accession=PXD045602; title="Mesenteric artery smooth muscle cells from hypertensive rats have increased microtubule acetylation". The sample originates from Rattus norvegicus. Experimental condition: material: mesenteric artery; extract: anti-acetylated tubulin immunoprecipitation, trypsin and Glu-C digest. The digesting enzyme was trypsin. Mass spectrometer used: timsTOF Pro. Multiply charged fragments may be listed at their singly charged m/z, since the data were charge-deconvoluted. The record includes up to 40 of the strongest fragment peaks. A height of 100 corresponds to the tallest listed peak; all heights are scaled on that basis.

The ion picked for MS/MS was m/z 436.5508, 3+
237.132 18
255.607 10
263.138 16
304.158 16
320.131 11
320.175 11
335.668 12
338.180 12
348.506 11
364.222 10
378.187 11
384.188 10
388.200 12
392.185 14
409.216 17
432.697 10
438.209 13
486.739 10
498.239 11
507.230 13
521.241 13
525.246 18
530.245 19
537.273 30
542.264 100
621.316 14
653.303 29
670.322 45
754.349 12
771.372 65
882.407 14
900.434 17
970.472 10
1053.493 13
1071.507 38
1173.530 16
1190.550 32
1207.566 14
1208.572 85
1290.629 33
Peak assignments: none made
Peptide: none found